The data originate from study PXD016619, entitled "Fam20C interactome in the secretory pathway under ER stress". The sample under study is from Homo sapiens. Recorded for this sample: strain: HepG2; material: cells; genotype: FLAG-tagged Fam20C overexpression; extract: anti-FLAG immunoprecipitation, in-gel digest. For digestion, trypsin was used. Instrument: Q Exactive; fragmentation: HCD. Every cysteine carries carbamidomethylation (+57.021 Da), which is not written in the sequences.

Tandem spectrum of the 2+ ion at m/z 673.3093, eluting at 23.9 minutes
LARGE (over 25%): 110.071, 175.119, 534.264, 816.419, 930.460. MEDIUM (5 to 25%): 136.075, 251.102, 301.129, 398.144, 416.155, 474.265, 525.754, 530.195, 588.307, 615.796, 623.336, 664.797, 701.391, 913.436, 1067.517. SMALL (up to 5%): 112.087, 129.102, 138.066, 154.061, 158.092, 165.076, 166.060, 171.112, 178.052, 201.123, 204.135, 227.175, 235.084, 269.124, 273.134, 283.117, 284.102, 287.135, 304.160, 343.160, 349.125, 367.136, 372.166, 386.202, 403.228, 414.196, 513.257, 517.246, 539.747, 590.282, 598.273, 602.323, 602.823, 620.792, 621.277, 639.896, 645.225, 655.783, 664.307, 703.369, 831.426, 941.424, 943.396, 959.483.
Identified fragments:
imm(H)	110.071
imm(R-NH3)	112.087
imm(Y)	136.075
y1-NH3	158.092
AV internal	171.112
y1	175.119
a2	251.102
YH-CO internal	273.134
y2-NH3	287.135
YH internal	301.129
y2	304.160
NDL internal	343.160
HND internal	367.136
y3-NH3	386.202
b3-H2O	398.144
y3	403.228
DLNA internal	414.196
b3	416.155
y4	474.265
y9-NH3(2+)	525.754
b4	530.195
y9(2+)	534.264
y5	588.307
y10(2+)	615.796
b5	645.225
precursor-H2O(2+)	664.307
precursor-NH3(2+)	664.797
y6	701.391
y7	816.419
y8-NH3	913.436
y8	930.460
y9	1067.517
Peptide matches:
1. DYHNDLNAVER (0.99)
Mods: none
Elemental formula: C56H84N18O21
Error: -1.3 ppm
Share of listed intensity explained: 87%
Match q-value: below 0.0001
Source protein: Kelch-like protein 22 (KLHL22, Q53GT1)
Order taken from the database: none